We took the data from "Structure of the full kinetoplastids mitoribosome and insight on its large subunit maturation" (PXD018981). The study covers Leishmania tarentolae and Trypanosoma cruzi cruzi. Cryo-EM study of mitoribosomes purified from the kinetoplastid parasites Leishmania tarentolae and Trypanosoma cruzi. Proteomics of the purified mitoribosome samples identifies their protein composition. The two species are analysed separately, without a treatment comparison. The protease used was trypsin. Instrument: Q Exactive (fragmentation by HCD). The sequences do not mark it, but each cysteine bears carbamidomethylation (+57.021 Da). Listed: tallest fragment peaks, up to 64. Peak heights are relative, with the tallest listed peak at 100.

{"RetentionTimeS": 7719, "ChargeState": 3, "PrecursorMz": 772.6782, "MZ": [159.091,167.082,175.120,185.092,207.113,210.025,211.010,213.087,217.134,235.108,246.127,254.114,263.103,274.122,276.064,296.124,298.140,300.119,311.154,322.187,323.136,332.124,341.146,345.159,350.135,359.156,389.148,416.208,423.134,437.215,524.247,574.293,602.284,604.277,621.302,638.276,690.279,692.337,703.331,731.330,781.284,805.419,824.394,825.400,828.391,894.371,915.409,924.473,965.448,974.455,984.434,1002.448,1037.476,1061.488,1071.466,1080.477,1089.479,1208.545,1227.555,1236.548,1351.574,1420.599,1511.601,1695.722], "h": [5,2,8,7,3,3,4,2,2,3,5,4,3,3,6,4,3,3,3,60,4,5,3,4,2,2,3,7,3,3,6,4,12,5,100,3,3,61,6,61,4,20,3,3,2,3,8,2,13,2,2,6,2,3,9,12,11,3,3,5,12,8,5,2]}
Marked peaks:
175.12 → y(1)
322.19 → y(2)
437.22 → y(3)
524.25 → y(4)
621.30 → y(5)
311.15 → y(5)^2+
692.34 → y(6)
805.42 → y(7)
965.45 → y(8)
1080.48 → y(9)
1227.56 → y(10)
416.21 → b(3)
602.28 → b(4)
731.33 → b(5)
828.39 → b(6)
915.41 → b(7)
1002.45 → b(8)
1089.48 → b(9)
1236.55 → b(10)
1351.57 → b(11)
1511.60 → b(12)
1695.72 → b(14)
1071.47 → b(18)^2+
254.11 → y(4)-NH3^2+
604.28 → y(5)-NH3
984.43 → b(8)-H2O
574.29 → a(4)
703.33 → a(5)
974.46 → a(8)
1061.49 → a(9)
1208.55 → a(10)
167.08 → internal PS-H2O
185.09 → internal PS
207.11 → internal SF-CO
235.11 → internal SF
246.13 → internal CL-CO
263.10 → internal FD
274.12 → internal CL
276.06 → internal DC
300.12 → internal PSD
332.12 → internal SFD-H2O
345.16 → internal CLA
350.14 → internal SFD
359.16 → internal PSSS
389.15 → internal DCL
423.13 → internal FDC
159.09 → W immonium
Putative peptide: RMQWEPSSSFDCLAPSDFR [0.99]
Modifications: only the fixed ones | Molecular formula: C100H146N28O32S2 | Monoisotopic mass: 2315.0099 Da | Explained intensity: 90% | Protein match: Uncharacterized protein (LtaPh_1912651, A0A640KEC3) | Location: 267-285 | Species: Leishmania tarentolae | Precursor neutral mass: 2315.013 Da